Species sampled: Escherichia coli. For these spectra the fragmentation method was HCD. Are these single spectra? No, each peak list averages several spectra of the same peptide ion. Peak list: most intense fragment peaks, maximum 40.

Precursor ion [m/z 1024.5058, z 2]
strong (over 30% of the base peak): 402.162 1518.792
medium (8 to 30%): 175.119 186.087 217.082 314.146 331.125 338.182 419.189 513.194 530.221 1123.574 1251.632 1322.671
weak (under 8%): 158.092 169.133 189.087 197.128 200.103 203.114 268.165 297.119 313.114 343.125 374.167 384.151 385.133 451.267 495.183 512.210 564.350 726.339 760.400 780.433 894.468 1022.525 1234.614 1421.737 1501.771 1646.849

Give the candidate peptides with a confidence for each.
SENAQPVAQTQNSELIYR, very strong

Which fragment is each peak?
y1 175.119, y2 338.182, y3 451.267, y4 564.350, y7 894.468, y8 1022.525, y9 1123.574, y10 1251.632, y11 1322.671, y12 1421.737, y13 1518.792, y14 1646.849, b2 217.082, b3 331.125, b4 402.162, b5 530.221, b7 726.339, y1-NH3 158.092, y10-NH3 1234.614, y13-NH3 1501.771, b3-H2O 313.114, b4-H2O 384.151, b4-NH3 385.133, b5-H2O 512.210, b5-NH3 513.194, a2 189.087, a4 374.167, internal-PV-CO 169.133, internal-NA 186.087, internal-PV 197.128, internal-AQ 200.103, internal-PVA 268.165, internal-NAQ 314.146